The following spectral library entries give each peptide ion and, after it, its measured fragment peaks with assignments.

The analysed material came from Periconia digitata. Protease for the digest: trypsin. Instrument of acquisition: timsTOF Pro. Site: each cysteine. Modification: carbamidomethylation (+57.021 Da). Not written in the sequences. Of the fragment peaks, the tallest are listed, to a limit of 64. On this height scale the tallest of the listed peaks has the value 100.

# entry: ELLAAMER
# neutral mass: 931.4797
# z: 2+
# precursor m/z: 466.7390
m/e        INTENSITY  ion
209.159    1
225.123    1          b2-H2O
243.130    2          b2
326.208    1
338.201    7          b3-H2O
358.159    3
389.814    1
397.260    1
418.171    4          y3-NH3
435.197    13         y3
457.736    3          precursor-H2O^2
458.288    2
499.295    1
500.238    1
506.234    48         y4
516.272    3
560.263    2
577.271    79         y5
591.358    1
615.333    1
627.386    1
652.340    1
655.322    2
669.423    2
670.320    1
671.411    1
673.391    3
689.415    3
690.356    100        y6
692.808    1
697.382    2
702.364    1
706.394    4
707.360    1
713.494    1
764.404    1
803.442    4          y7
805.434    2
871.384    5
931.488    4
Probability correct: 99%

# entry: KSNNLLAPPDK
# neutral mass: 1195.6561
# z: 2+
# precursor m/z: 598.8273
m/e        INTENSITY  ion
359.185    3          y3
399.193    1
445.753    1
456.241    23         y4
471.266    1
500.238    1
527.276    2          y5
533.774    1
540.277    3          b5-NH3
545.332    1
613.319    2
640.360    6          y6
653.351    1          b6-NH3
670.387    5          b6
714.413    3
723.407    2          b7-H2O
724.389    5          b7-NH3
741.418    12         b7
746.351    1
753.447    1          y7
795.316    1
819.314    1
820.458    1          b8-H2O
838.467    5          b8
1050.549   3          b10
1052.565   1
1055.560   3
1068.562   10         y10
1113.590   4
1179.628   8
1196.650   100        precursor
Probability correct: 99%

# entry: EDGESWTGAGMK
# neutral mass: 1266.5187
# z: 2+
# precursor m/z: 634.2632
m/e        INTENSITY  ion
227.066    2          b2-H2O
278.150    2          y2
284.085    4          b3-H2O
302.093    5          b3
308.552    2
335.167    7          y3
342.183    3
367.121    4
385.141    3
395.116    4
403.148    2
406.203    4          y4
413.127    8          b4-H2O
418.224    4
431.135    7          b4
454.155    4
463.227    21         y5
464.137    4
473.152    2
482.141    4
495.287    2
500.156    17         b5-H2O
512.228    5          y10^2
553.196    2
564.275    66         y6
575.211    2
586.737    4
598.183    3
598.740    3
607.246    11
612.221    4
616.255    16
641.234    4
651.201    3
658.224    4
668.224    4
669.219    9
676.252    4          a6
686.231    2          b6-H2O
702.351    2
704.248    4          b6
739.232    2
750.355    71         y7
752.360    3
769.274    4
787.289    4          b7-H2O
819.373    4          y8-H2O
821.374    4
825.255    3
837.387    100        y8
862.321    3          b8
897.336    3
966.423    10         y9
1005.442   8          y10-H2O
1023.449   33         y10
1082.420   5
1085.590   17
1131.544   3
1138.475   14         y11
1188.474   5
1249.514   31
1252.504   15
1267.526   72
1270.513   80
Probability correct: 99%

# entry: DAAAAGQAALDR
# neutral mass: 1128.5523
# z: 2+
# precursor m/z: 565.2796
m/e        INTENSITY  ion
200.137    2
228.128    4
243.126    2
258.105    10         b3
300.152    3          internal ALD
324.188    2
328.157    6          internal AAGQ
330.147    3
337.181    3          y6^2
343.159    6
344.670    3
354.178    4
372.180    4
386.180    4
399.208    2
400.177    9          b5
403.222    2          y3
436.733    3          y9^2
470.219    2
474.252    10
495.271    3
498.757    3          y11-H2O^2
504.253    4
526.273    2
531.261    2
532.266    6
545.298    24         y5
547.713    3
585.269    4          b7
599.320    2
602.295    31
656.311    5
657.294    12
657.463    2
673.333    57
710.324    4
712.398    3
713.345    7          y7-NH3
716.351    2
728.636    2
730.380    100        y7
741.358    2
775.355    9
784.395    3          y8-NH3
786.417    20
801.415    94         y8
823.403    5          b10-NH3
856.429    3
872.450    49         y9
888.431    9
901.444    68
926.485    5
931.427    3
933.471    4
935.444    2
939.458    3
943.498    12         y10
943.781    3
998.514    5
1008.481   3
1014.522   12         y11
1017.474   5
1025.528   8
1111.546   9
Probability correct: 99%

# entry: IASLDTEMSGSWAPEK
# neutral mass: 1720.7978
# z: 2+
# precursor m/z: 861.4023
m/e        INTENSITY  ion
254.146    1          b3-H2O
316.146    1          internal SLD
367.230    3          b4-H2O
373.203    13         y3
387.198    1
399.185    1
427.244    3
443.181    2
444.239    3          y4
482.257    1          b5-H2O
500.265    6          b5
501.212    2
529.225    1
540.241    2
601.311    2          b6
612.266    2
630.319    4          y5
641.304    3
668.280    2
677.278    2
682.318    2
686.132    2
686.295    6
695.339    2
712.339    3          b7-H2O
717.348    4          y6
725.832    2          y13^2
730.355    6          b7
740.333    4
747.324    3
769.837    2
774.375    8          y7
808.890    1
816.329    2
835.826    1
841.392    3
844.368    2          y8-NH3
851.903    2
853.290    2
893.369    2
974.425    1          y9-H2O
978.530    2
992.440    7          y9
1002.496   1
1019.494   2
1022.551   6
1094.459   2
1121.481   4          y10
1222.530   2          y11
1223.538   7
1260.576   1
1279.560   1
1281.573   3
1332.578   2
1337.559   6          y12
1349.587   3          b13
1350.590   3          b13 13C
1451.615   2
1479.711   2
1519.672   7          y14-H2O
1537.663   7          y14
1608.710   5          y15
1703.782   15
1721.793   100        precursor
Probability correct: 99%